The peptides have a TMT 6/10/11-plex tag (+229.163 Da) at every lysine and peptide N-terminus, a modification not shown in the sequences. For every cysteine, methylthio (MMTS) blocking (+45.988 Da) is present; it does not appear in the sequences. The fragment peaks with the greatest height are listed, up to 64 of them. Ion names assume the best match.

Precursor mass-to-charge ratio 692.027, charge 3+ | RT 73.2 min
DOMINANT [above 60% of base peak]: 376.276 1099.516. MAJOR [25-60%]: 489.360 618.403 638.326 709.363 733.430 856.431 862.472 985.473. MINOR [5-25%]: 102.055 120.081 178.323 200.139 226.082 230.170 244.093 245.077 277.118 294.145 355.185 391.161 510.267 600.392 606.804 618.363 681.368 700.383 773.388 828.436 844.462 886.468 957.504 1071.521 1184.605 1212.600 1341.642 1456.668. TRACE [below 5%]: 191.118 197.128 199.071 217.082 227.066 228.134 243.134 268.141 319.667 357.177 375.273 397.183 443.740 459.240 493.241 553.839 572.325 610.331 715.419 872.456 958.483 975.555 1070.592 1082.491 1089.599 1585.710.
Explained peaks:
m/z 376.28: y_1 +K
m/z 489.36: y_2 +I
m/z 618.40: y_3 +E
m/z 733.43: y_4 +D
m/z 862.47: y_5 +E
m/z 975.56: y_6 +I
m/z 1089.60: y_7 +N
m/z 856.43: b_5
m/z 985.47: b_6 +E
m/z 1099.52: b_7 +N
m/z 1212.60: b_8 +I
m/z 1341.64: b_9 +E
m/z 1456.67: b_10 +D
m/z 1585.71: b_11 +E
m/z 600.39: y_3-H2O
m/z 715.42: y_4-H2O
m/z 844.46: y_5-H2O
m/z 1082.49: b_7-NH3
m/z 200.14: int NI-CO
m/z 217.08: int ED-CO
m/z 226.08: int EN-H2O
m/z 227.07: int ED-H2O
m/z 228.13: int NI
m/z 243.13: int IE
m/z 244.09: int EN
m/z 245.08: int ED
m/z 277.12: int FE
m/z 357.18: int ENI
m/z 391.16: int FEN
m/z 102.06: Imm-E
m/z 120.08: Imm-F
m/z 230.17: intact tag
Sequences that fit:
#1 ELQAFENIEDEIK plus a potassium ion in place of a proton (+37.956 Da), site not determined	0.90
Protein match: Calsequestrin-1 (Casq1, O09165)
Residues: 169-181
Protein's organism: Mus musculus

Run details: Species of origin: Mus musculus. Sample conditions: strain: C57BL/6J; material: quadriceps muscle; extract: TiO2 phosphopeptide enrichment (acetyl-lysine flow-through); sex: male; mixed groups: young, aged, aged + Corylin, pooled reference. Proteolysis: trypsin. Instrument used: Orbitrap Fusion Lumos.